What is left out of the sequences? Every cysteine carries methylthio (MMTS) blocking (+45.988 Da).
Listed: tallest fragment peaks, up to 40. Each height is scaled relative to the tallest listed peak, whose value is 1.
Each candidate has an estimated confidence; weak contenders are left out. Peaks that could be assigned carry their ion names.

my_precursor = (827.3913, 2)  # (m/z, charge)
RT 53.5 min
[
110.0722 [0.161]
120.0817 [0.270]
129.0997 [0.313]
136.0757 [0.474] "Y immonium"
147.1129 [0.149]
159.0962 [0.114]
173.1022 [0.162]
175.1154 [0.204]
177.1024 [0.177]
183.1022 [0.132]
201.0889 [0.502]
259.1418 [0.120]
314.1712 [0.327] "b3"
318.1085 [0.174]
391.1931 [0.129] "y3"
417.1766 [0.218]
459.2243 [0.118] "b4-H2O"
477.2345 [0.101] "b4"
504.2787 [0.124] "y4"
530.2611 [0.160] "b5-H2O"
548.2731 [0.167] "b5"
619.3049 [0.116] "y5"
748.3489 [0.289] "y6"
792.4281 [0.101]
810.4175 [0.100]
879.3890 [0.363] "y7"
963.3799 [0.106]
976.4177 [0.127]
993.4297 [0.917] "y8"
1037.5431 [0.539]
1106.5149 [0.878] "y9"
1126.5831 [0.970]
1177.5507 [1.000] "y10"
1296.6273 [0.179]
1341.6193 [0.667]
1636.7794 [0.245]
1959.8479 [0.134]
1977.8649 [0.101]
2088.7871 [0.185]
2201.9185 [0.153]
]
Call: E[+14.0157]AVYALNMEDISER (prob. 40%)
Neutral mass: 1652.768 Da

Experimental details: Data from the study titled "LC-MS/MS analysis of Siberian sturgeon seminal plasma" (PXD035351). Sample from Acipenser baerii. Recorded for this sample: material: seminal plasma; treatment: LH-RH injection. The peptides result from digestion with trypsin. Instrument of acquisition: Orbitrap Exploris 480.